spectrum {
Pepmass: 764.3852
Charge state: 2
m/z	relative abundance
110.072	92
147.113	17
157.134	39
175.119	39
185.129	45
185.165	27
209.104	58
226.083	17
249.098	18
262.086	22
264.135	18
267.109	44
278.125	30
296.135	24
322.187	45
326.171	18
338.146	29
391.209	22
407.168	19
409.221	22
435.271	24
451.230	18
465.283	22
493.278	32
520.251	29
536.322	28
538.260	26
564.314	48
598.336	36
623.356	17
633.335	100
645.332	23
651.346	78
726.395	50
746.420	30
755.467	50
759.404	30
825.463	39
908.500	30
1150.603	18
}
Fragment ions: 175.119 y(1) | 322.187 y(2) | 435.271 y(3) | 598.336 y(4) | 726.395 y(5) | 825.463 y(6) | 185.129 b(2) | 908.500 y(7)-CH4SO | 1150.603 y(9)-CH4SO | 538.260 b(5)-H2O | 157.134 a(2)
Candidate: LAENQM[+15.9949]VQYIFR (99%)
Share of listed intensity explained: 29%
Bonds covered: 7 of 11
Taxon: Spodoptera frugiperda
Precursor neutral mass: 1526.756 Da
Stretches of unproven order: L1-A2, E3-M6

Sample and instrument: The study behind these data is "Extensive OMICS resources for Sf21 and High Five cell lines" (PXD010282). Species listed for the study: Spodoptera frugiperda and Trichoplusia ni. Conditions of this sample: strain: Sf21; material: cells; extract: tryptic peptides, high pH reversed-phase prefractionated; method: MaxQuant Andromeda peak list, HCD FTMS. The protease here was trypsin. Note that fragments of known charge are reported as if singly charged.